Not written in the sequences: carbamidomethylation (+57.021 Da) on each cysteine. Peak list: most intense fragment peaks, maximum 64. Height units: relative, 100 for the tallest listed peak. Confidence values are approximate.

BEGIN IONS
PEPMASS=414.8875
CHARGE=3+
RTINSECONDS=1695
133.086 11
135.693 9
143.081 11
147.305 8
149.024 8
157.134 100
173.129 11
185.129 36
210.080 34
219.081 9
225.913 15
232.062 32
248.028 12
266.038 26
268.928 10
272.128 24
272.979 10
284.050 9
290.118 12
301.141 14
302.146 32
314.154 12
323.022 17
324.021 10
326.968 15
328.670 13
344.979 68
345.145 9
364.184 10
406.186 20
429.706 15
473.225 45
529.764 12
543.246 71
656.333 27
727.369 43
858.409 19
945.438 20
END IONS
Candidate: ALLSMAIHACR [0.99]
Precursor error: +2.7 ppm | Share of listed intensity explained: 55% | Cleavages seen: 7 of 10 | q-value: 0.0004 | Precursor neutral mass: 1241.641 Da | Order taken from the database: A1-L2, A9-R11
Assigned peaks: 406.19 [y3]; 543.25 [y4]; 272.13 [y4(2+)]; 656.33 [y5]; 328.67 [y5(2+)]; 727.37 [y6]; 364.18 [y6(2+)]; 858.41 [y7]; 429.71 [y7(2+)]; 945.44 [y8]; 473.23 [y8(2+)]; 529.76 [y9(2+)]; 185.13 [b2]; 157.13 [a2]; 219.08 [int SM]; 290.12 [int SMA]

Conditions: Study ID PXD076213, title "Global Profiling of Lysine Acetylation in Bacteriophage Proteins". For digestion, trypsin was used. Mass spectrometer: Q Exactive HF. Fragmentation method: HCD.